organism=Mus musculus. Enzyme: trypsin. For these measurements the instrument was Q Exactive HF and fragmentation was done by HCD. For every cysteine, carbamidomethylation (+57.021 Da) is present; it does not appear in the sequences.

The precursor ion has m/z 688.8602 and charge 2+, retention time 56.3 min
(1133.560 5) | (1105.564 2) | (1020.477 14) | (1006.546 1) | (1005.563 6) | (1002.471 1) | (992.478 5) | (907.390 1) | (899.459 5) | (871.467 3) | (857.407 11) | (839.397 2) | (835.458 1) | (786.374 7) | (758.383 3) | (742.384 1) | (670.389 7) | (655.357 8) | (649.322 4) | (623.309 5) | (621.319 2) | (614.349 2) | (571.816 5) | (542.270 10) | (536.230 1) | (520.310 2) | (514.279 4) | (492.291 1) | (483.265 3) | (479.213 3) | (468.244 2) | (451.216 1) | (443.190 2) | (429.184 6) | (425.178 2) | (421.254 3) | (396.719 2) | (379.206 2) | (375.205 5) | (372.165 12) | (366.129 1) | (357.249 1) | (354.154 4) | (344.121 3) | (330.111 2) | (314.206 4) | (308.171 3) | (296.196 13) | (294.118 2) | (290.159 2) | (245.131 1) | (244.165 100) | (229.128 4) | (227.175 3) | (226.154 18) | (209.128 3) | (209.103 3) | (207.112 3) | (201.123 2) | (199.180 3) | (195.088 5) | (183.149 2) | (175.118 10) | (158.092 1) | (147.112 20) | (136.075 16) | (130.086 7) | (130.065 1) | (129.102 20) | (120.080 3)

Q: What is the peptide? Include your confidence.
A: {"YAHGLISDYIPK": "99%"}

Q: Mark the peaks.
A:
147.112	y(1)
244.165	y(2)
357.249	y(3)
520.310	y(4)
835.458	y(7)
1005.563	y(9)
571.816	y(10)²⁺
372.165	b(3)
429.184	b(4)
542.270	b(5)
655.357	b(6)
742.384	b(7)
857.407	b(8)
1020.477	b(9)
1133.560	b(10)
129.102	y(1)-H2O
130.086	y(1)-NH3
226.154	y(2)-H2O
354.154	b(3)-H2O
839.397	b(8)-H2O
1002.471	b(9)-H2O
207.112	a(2)
514.279	a(5)
992.478	a(9)
1105.564	a(10)
195.088	int HG
199.180	int LI-CO
201.123	int IS
209.103	int AH
227.175	int LI
296.196	int LIS-H2O
308.171	int HGL
314.206	int LIS
366.129	int SDY
379.206	int AHGL
421.254	int HGLI
479.213	int ISDY
136.075	Y immonium

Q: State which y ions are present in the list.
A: y1, y2, y3, y4, y7, y9 and y10.